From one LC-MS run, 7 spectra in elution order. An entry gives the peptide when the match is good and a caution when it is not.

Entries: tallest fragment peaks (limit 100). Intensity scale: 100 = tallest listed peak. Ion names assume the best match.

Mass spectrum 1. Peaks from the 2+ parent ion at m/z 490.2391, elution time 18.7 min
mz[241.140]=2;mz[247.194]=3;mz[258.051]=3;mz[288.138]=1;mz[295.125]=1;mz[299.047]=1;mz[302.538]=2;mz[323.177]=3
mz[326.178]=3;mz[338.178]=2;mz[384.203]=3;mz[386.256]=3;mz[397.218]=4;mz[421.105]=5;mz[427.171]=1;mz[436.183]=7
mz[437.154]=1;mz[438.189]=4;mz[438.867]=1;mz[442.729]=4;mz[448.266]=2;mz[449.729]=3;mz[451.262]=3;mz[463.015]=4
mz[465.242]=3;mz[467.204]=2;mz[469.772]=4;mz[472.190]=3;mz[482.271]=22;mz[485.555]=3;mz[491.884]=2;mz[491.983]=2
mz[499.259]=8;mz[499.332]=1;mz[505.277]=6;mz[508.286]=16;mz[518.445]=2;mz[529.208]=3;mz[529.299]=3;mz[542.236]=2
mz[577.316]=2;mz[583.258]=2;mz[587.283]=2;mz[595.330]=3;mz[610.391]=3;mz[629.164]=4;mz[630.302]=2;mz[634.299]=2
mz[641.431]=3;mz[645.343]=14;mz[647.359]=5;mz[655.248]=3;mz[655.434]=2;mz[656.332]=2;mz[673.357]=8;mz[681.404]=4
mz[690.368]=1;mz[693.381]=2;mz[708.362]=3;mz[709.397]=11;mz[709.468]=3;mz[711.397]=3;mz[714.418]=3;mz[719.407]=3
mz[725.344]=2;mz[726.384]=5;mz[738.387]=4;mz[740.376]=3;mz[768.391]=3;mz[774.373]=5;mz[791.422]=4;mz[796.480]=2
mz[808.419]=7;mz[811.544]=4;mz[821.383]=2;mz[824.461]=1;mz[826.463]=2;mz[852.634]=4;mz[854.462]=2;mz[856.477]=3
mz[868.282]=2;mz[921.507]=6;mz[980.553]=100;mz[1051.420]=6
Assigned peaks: no ion series assigned
Top hit: unassigned

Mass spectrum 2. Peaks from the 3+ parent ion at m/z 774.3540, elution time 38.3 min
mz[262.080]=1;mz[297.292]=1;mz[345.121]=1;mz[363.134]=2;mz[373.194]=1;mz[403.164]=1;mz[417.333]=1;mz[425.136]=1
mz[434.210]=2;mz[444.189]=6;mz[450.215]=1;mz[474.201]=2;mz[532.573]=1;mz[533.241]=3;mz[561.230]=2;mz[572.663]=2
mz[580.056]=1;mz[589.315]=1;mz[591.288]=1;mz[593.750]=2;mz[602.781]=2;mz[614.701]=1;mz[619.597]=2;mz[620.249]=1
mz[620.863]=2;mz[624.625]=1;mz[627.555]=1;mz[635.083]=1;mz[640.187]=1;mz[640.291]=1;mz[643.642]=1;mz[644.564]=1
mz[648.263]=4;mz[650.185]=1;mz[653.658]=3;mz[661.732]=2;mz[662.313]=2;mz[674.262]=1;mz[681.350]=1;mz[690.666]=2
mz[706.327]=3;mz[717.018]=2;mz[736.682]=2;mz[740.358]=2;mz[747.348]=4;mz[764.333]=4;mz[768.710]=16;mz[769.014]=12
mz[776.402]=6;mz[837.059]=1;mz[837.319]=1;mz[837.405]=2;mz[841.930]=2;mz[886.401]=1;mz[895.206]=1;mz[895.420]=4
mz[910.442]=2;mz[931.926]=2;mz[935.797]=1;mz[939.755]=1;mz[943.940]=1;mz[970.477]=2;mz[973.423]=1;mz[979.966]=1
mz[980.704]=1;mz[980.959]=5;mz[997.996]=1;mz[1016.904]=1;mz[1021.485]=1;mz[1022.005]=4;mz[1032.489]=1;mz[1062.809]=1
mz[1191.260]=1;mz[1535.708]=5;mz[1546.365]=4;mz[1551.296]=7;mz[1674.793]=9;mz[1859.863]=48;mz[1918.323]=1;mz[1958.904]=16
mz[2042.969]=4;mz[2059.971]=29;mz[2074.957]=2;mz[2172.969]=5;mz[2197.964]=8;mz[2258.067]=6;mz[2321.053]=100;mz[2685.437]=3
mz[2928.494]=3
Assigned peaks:
b3-H2O 345.121
b3 363.134
b4-H2O 444.189
b5 533.241
b6 648.263
y11-NH3^2 706.327
y14^2 837.405
y15-NH3^2 886.401
y17^2 979.966
y18-H2O^2 1021.485
y16 1859.863
y17 1958.904
y18-NH3 2042.969
y18 2059.971
p 2321.053
Top hit: NM(ox)TVADSGTNHDSRLW(ox)SLER (30%); or anything else (70%)

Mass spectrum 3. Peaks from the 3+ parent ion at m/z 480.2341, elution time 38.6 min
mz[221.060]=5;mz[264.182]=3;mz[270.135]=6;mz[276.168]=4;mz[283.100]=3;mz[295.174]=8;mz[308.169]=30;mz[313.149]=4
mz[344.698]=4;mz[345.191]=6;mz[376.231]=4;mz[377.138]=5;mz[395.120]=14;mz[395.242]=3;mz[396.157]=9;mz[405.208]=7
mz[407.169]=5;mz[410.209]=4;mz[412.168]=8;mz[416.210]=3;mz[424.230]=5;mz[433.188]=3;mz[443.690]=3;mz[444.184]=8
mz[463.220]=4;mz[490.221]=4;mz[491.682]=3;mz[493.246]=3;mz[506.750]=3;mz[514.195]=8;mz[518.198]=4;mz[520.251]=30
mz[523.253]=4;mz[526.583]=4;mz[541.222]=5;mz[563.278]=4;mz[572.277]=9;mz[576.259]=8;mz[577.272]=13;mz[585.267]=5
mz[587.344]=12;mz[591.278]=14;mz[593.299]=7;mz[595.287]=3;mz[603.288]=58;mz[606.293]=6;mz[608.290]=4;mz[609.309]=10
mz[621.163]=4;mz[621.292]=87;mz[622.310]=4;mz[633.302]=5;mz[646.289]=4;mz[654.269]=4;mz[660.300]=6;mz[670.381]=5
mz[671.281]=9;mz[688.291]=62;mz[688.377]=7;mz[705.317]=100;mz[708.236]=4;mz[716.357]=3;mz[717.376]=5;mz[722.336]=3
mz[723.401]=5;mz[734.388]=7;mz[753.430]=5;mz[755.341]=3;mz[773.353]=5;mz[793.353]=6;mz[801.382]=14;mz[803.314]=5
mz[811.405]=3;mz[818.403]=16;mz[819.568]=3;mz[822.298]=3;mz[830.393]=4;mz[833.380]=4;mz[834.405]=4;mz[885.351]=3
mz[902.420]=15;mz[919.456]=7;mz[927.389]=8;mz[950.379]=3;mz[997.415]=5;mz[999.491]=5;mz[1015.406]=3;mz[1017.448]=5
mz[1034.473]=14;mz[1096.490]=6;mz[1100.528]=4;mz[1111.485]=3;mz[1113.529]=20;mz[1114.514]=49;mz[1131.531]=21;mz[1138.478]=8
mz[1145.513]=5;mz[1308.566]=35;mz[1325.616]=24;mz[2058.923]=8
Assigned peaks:
y2-H2O 276.168
b3 308.169
y3-H2O 405.208
int. GHPD 407.169
b8^2 416.210
y4-NH3 463.220
b5 520.251
y5-NH3 591.278
a6 593.299
b6-H2O 603.288
b6 621.292
y6-NH3 688.291
y6 705.317
b7 734.388
y7-NH3 801.382
y7 818.403
y8-NH3 902.420
y8 919.456
y9-NH3 1017.448
y9 1034.473
y10-H2O 1113.529
y10-NH3 1114.514
y10 1131.531
b11 1145.513
y12-NH3 1308.566
y12 1325.616
Top hit: LGHPDTLN(-nh3)QGEFK (55%); or LGHPDTLNQ(-nh3)GEFK (15%); or anything else (30%)
Too few site-determining ions to place the modification firmly.

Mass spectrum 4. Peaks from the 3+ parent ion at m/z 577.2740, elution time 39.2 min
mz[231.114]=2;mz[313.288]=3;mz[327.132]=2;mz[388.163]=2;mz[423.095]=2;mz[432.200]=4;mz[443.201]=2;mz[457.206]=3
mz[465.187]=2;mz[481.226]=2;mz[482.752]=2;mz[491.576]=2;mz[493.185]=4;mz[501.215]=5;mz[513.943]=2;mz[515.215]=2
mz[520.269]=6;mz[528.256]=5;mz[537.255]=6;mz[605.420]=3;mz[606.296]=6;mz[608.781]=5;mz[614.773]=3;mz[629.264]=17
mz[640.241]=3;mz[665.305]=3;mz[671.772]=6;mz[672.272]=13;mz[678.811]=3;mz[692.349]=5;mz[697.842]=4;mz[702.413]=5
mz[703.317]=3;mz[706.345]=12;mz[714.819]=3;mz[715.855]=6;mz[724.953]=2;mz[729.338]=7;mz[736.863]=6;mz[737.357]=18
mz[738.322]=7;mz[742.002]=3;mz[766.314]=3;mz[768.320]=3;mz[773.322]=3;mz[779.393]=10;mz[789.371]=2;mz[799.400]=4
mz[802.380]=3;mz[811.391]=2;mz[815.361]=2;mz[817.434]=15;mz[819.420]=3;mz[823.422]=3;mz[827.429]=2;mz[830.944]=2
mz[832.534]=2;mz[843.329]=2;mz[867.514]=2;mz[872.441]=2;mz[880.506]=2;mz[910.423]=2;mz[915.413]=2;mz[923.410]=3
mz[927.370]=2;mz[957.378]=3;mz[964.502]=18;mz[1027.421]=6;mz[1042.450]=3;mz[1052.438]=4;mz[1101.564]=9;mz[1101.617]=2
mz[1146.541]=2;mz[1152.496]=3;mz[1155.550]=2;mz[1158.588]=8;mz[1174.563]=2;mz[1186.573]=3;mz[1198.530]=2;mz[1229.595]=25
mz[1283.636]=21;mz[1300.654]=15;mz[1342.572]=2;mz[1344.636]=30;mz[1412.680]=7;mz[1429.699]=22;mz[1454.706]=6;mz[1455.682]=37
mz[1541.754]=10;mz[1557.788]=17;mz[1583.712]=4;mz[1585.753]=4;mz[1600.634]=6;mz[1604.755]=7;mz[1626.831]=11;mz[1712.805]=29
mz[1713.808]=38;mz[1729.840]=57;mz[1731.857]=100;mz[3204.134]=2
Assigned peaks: no ion series assigned
Top hit: none found

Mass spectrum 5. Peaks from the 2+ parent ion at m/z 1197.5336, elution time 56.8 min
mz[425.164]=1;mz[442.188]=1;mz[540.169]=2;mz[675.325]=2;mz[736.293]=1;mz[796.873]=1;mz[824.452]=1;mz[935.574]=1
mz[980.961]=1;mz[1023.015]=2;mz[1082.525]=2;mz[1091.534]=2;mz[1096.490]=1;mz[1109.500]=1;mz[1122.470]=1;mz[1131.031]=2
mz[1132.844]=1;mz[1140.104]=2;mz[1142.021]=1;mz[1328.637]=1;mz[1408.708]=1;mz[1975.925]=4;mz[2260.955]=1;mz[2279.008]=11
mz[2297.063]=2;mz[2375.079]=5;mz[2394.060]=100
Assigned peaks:
b5-H3PO4 442.188
b5 540.169
b7 736.293
b22^2 1096.490
b20 1975.925
b23 2279.008
p 2394.060
Top hit: VGDST(ph)PVSEKPVSAAVDANASESP (40%); or VGDS(ph)TPVSEKPVSAAVDANASESP (15%); or anything else (45%)
Too few site-determining ions to place the modification firmly.

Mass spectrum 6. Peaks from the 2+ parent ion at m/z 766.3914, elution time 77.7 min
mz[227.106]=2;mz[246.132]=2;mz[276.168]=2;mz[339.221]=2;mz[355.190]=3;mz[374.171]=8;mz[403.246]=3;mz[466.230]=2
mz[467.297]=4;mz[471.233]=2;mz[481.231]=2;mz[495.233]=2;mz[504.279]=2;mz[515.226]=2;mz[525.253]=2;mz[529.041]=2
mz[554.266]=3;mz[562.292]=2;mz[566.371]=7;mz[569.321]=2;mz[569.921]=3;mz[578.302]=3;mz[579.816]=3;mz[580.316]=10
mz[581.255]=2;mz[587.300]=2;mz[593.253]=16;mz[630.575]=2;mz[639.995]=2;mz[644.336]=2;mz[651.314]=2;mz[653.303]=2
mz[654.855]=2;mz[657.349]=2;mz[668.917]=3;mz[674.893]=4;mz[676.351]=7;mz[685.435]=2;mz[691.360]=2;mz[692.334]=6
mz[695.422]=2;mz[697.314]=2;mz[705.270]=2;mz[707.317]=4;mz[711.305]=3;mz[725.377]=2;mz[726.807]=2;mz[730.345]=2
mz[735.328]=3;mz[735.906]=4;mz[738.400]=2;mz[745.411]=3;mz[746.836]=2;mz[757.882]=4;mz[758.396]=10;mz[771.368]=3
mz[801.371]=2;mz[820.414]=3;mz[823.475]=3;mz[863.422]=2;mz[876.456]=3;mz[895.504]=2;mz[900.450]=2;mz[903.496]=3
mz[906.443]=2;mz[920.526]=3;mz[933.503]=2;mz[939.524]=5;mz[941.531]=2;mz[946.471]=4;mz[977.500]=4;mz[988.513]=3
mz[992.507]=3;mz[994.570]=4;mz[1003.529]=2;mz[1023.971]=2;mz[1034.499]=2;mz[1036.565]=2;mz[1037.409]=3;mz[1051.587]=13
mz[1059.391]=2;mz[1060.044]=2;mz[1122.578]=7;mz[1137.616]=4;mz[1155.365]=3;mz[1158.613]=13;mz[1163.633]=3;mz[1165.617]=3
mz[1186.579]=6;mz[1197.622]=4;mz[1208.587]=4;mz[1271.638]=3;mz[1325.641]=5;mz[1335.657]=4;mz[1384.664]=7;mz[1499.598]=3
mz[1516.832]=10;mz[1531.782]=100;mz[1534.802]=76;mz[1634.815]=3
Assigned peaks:
b3 374.171
b4 471.233
y11^2 579.816
y5 593.253
y12^2 644.336
y6 692.334
p-NH3^2 757.882
y7 820.414
y8 933.503
b9 939.524
b10 1036.565
y11 1158.613
b11 1165.617
p 1531.782
Top hit: FPEPGAIKVPEQGY (90%)
Theoretical neutral mass: 1530.7718 Da; Species: Homo sapiens; Termini: one end was not made by the enzyme

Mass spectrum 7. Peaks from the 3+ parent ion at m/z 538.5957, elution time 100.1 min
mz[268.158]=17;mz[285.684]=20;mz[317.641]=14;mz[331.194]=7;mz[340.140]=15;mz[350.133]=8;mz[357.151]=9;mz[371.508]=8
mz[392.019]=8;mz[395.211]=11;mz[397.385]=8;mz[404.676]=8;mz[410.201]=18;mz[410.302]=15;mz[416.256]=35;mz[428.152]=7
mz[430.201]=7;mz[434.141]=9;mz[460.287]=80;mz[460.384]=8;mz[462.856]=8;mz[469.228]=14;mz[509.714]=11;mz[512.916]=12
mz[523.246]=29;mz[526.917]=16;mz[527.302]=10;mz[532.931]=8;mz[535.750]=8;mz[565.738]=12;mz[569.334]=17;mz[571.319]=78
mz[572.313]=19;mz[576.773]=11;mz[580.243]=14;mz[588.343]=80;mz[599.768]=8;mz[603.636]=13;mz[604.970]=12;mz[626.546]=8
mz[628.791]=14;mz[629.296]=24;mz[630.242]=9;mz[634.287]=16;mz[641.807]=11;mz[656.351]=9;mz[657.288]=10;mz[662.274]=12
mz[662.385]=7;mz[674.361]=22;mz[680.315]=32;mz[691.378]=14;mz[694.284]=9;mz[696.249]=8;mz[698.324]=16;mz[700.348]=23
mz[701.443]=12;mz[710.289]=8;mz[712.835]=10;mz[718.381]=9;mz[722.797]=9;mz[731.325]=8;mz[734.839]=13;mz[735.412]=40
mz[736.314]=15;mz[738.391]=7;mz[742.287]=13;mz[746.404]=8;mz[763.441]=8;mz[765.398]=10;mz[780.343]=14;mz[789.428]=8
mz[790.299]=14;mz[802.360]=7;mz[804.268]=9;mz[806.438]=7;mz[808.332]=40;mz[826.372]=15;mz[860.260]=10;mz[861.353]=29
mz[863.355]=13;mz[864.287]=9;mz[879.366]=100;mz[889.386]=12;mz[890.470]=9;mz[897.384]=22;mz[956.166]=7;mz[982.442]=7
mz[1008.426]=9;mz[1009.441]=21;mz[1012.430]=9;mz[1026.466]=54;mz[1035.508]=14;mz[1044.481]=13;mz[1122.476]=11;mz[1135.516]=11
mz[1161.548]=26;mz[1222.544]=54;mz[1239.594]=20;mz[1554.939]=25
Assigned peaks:
y7-NH3^2 395.211
y4 460.287
p-NH3^3 532.931
y5-NH3 571.319
y5 588.343
b6-H2O 662.274
y6-NH3 718.381
y6 735.412
a7 780.343
y7-NH3 789.428
y7 806.438
b7 808.332
b8-H2O 861.353
b8 879.366
b9-H2O 1008.426
b9 1026.466
Top hit: EAINVEQAFQTIAR with an aluminium ion in place of three protons (+23.958 Da); the site is not settled (40%); or anything else (60%)

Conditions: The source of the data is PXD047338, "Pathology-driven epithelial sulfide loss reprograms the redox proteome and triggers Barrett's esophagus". Sample origin: Homo sapiens. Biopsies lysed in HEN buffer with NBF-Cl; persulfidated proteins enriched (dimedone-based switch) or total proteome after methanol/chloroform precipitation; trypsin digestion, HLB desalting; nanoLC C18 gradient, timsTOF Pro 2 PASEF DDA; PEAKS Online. The protease used was trypsin. Analysis was carried out on timsTOF Pro 2.